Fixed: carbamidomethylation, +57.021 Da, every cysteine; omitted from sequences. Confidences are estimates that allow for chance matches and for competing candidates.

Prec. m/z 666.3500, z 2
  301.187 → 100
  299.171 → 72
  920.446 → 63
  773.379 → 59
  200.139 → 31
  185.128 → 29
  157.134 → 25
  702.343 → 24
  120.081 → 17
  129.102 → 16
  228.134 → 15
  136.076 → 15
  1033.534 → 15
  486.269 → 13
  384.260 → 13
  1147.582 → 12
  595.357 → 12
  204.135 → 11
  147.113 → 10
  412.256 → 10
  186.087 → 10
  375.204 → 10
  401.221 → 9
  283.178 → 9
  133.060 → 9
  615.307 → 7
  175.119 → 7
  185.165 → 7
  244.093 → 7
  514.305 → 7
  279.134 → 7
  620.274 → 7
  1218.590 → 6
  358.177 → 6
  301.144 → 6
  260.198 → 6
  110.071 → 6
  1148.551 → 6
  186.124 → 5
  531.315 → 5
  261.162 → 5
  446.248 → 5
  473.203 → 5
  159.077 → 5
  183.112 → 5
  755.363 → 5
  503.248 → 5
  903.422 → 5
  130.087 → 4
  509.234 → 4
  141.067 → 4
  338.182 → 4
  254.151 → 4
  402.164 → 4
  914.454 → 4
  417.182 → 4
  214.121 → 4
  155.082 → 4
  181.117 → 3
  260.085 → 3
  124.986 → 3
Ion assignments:
ion	m/z
y1 +K	147.113
y2 +G	204.135
y3 +P	301.187
y5 +GQ	486.269
y6 +E	615.307
y7 +S	702.343
y8 +A	773.379
y9 +F	920.446
y10 +L	1033.534
y11 +N	1147.582
b2 +LA	185.128
b3 +N	299.171
b4 +L	412.256
y1-H2O	129.102
y1-NH3	130.087
y2-H2O	186.124
y3-H2O	283.178
y8-H2O	755.363
y9-NH3	903.422
a2	157.134
a4	384.260
int AS-H2O	141.067
int PG	155.082
int AS	159.077
int AN	186.087
int NL-CO	200.139
int NL	228.134
int LF	261.162
int NLF	375.204
int SEGQ	402.164
immonium F	120.081
Candidate sequences:
1. LANLFASEGQPGK | 0.99
Chemical formula: C59H94N16O19
Error: -2.0 ppm
Share of listed intensity explained: 77%
Bond coverage: 10 of 12
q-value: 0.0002
Protein match: Ester hydrolase C11orf54 (C11orf54, Q9H0W9)
Species: Homo sapiens
Peptide ends: one end was not made by the enzyme
Order not shown by the fragments: L1-A2, G9-Q10

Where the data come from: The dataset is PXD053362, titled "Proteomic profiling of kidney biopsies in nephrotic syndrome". The sample is from Homo sapiens. Conditions of this sample: material: laser-microdissected kidney biopsy tissue (FFPE); clinical group: idiopathic nephrotic syndrome. Digestion of the proteins employed trypsin. The fragmentation method was HCD, and the measurements were made on Orbitrap Exploris 480.